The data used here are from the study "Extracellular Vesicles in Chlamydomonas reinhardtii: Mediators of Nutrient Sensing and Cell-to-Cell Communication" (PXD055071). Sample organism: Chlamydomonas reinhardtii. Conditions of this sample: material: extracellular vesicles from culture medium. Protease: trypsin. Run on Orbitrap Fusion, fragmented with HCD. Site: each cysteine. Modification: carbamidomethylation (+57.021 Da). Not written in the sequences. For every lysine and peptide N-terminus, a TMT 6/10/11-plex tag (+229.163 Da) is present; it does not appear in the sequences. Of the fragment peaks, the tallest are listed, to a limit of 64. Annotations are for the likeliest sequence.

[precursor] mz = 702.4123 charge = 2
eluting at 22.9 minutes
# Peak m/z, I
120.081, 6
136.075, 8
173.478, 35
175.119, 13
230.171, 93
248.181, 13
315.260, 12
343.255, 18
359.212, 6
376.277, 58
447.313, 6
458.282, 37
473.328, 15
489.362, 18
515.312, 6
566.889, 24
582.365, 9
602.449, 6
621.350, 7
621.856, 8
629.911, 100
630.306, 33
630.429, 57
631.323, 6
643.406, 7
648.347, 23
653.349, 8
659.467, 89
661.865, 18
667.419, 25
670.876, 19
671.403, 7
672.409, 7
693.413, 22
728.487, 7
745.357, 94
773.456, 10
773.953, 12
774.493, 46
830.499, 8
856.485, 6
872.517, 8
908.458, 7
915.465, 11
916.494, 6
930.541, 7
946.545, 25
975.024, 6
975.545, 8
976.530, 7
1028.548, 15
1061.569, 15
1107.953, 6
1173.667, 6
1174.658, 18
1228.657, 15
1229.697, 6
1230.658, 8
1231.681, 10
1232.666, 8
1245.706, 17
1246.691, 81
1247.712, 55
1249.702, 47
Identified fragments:
intact tag	230.171
a1+	315.260
b1+	343.255
y1+	376.277
b2+	458.282
y2+	489.362
y3+	602.449
y4+	659.467
precursor-H2O++	693.413
b5+	745.357
y5+	774.493
b7+	915.465
y7+	946.545
b8+	1028.548
y8+	1061.569
Peptide call: LDGDN(deam)GLLK, 0.99
Mods: deamidation on N5 | Elemental formula: C56[13C]8H108N12[15N]2O20 | Precursor error: +1.9 ppm | Matched intensity: 40% | Bond coverage: 7 of 8 | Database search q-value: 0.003 | Source protein: Phosphofructokinase domain-containing protein (CHLRE_12g553250v5, A8IYM0) | Location: 359-367 | Neutral mass: 1402.810 Da